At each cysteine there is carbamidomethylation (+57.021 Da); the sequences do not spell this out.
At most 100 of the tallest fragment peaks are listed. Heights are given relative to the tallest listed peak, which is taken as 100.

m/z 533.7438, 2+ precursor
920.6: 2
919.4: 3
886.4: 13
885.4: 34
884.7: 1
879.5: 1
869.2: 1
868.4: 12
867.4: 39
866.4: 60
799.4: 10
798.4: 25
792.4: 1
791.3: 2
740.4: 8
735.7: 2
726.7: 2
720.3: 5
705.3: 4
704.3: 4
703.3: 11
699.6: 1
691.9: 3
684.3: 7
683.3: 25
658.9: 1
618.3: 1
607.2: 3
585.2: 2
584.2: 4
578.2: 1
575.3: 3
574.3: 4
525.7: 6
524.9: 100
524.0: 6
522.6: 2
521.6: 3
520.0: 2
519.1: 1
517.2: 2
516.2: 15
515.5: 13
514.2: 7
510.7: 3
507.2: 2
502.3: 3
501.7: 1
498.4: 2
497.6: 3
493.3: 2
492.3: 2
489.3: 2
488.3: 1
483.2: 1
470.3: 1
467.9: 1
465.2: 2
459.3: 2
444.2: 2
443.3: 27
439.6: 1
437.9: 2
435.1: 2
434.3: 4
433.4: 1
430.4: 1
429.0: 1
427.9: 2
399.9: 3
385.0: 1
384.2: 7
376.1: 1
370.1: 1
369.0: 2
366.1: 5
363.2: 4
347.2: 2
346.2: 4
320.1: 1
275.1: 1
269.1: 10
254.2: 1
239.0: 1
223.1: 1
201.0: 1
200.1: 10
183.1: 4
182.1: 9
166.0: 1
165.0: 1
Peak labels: y1 at 182.1 | y2 at 269.1 | y3-H2O at 366.1 | y3 at 384.2 | y3 13C at 385.0 | b8++ at 443.3 | p-H2O++ at 524.9 | b5 at 584.2 | b5 13C at 585.2 | b6 at 683.3 | b6 13C at 684.3 | b7 at 798.4 | b7 13C at 799.4 | b8 at 885.4 | b8 13C at 886.4
Match: RPDTNVDSY [0.99]
Calculated mass: 1065.4727 Da | Backbone bonds with an ion: 4 of 8 | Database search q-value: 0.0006 | From protein: Uncharacterized protein (KP509_01G055000, A0A8T2VD55) | Protein's organism: Ceratopteris richardii | Precursor neutral mass: 1065.473 Da

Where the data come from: Biological source: Ceratopteris richardii. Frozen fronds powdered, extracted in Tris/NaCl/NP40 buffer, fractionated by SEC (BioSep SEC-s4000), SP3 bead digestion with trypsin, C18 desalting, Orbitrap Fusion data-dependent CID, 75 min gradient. Experimental condition: run type: fraction series; material: frond extract; extract: native extract, size exclusion chromatography. The proteins were cleaved with trypsin. Acquisition instrument: Orbitrap Fusion. Fragment tolerance: 0.5 m/z.